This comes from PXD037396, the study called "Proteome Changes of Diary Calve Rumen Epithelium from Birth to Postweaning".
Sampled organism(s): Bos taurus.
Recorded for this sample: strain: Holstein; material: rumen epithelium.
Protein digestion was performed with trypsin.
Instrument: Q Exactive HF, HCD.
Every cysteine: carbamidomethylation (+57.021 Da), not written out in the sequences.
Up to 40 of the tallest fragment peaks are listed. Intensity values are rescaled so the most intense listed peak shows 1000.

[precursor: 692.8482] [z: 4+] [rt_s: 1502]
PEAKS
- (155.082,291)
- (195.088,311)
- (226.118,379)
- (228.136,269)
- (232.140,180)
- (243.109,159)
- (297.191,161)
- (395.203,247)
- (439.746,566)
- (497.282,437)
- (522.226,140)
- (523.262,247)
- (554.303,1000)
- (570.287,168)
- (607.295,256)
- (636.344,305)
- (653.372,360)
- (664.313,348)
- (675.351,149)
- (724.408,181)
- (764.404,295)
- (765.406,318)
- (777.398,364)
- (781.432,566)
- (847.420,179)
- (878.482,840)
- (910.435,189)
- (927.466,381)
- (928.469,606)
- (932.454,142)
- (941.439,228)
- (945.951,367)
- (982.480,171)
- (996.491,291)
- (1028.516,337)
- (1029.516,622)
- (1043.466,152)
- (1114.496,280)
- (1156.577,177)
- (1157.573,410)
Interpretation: GHNGLQGLP(ox)GLAGHHGDQGAPGAVGPAGPR
Posterior probability: 40%
Other possibilities: n/a
Identified fragments:
mz,ion
155.082,internal PG
195.088,b2
226.118,internal GAP
228.136,internal GAV
439.746,y10 2+
497.282,y5
554.303,y6
607.295,b6
636.344,y7-NH3
653.372,y7
664.313,b7
724.408,y8
764.404,y9-NH3
777.398,b8
781.432,y9
878.482,y10
910.435,b19 2+
945.951,b20 2+
996.491,y22 2+